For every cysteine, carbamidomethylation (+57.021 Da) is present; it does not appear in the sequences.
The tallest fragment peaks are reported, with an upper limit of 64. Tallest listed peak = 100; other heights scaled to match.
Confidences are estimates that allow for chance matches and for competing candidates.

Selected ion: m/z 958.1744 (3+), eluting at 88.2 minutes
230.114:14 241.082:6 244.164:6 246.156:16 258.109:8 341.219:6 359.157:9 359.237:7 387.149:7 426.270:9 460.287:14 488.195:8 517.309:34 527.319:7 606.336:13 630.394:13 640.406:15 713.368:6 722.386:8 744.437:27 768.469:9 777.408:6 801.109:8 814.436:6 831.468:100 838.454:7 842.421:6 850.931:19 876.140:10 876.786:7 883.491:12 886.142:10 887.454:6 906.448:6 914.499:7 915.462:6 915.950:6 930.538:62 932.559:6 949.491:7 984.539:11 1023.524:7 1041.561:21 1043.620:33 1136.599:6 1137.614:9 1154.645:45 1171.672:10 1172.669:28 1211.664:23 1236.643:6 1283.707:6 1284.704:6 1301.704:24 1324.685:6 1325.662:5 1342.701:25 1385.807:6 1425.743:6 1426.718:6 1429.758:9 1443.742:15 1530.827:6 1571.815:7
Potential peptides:
* [Delta:H(2)C(2)]-KGTITIQDTGIGMTQEELVSNLGTIAR: 80%
Identified fragments: 246.156: y2 | 359.237: y3 | 460.287: y4 | 517.309: y5 | 630.394: y6 | 744.437: y7 | 831.468: y8 | 930.538: y9 | 1043.620: y10 | 1172.669: y11 | 1301.704: y12 | 1429.758: y13 | 1530.827: y14 | 426.270: b4 | 527.319: b5 | 640.406: b6 | 768.469: b7 | 883.491: b8 | 984.539: b9 | 1041.561: b10 | 1154.645: b11 | 1211.664: b12 | 606.336: b12++ | 1342.701: b13 | 1443.742: b14 | 722.386: b14++ | 1571.815: b15 | 850.931: b16++ | 915.462: b17++ | 814.436: y8-NH3 | 1283.707: y12-H2O | 1137.614: b11-NH3 | 1324.685: b13-H2O | 1325.662: b13-NH3 | 1425.743: b14-H2O | 1426.718: b14-NH3 | 713.368: b14-H2O++ | 777.408: b15-H2O++ | 842.421: b16-NH3++ | 906.448: b17-H2O++ | 230.114: internal TQ | 258.109: internal QE | 359.157: internal TQE | 387.149: internal QEE | 1284.704: y12-H2O isotope

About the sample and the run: In terms of species, the sample is from Mus musculus. Experimental condition: strain: C57BL/6; material: jejunum enterocytes. For digestion, trypsin was used. The experiment used HCD for fragmentation.